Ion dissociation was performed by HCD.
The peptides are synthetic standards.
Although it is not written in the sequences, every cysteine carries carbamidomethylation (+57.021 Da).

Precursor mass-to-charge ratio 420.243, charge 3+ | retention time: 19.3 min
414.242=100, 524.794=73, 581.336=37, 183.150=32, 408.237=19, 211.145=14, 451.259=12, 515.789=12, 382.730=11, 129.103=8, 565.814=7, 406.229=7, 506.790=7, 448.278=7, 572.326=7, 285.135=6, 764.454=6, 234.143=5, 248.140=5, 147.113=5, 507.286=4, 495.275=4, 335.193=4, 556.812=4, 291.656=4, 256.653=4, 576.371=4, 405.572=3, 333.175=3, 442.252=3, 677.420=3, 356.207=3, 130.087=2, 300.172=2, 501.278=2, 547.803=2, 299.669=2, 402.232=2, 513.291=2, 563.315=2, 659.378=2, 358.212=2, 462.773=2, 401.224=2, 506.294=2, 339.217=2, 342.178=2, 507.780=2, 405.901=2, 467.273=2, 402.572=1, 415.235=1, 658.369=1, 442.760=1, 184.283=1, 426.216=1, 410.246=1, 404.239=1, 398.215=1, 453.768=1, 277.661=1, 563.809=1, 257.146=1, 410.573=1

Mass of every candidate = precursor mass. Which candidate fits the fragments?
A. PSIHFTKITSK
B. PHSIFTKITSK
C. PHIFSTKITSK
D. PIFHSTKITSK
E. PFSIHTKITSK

Option D, PIFHSTKITSK. Matches (b and y ions) = 14 for A, 14 for B, 18 for C, 22 for D and 14 for E.

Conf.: very strong
Peak labels:
y1-H2O	129.103
y1-NH3	130.087
y1	147.113
a2	183.150
b2	211.145
y2	234.143
b4++	248.140
int(FH)	285.135
b5++	291.656
b6-H2O++	333.175
y3	335.193
y6++	339.217
b6++	342.178
b3	358.212
y7++	382.730
b7++	406.229
parent-H2O+++	414.242
y8-H2O++	442.252
y4	448.278
y8++	451.259
b8-H2O++	453.768
b8++	462.773
b4	495.275
b9++	513.291
y9-H2O++	515.789
y9++	524.794
b10-H2O++	547.803
b10++	556.812
y10-H2O++	572.326
y5	576.371
y10++	581.336
y6	677.420
y7	764.454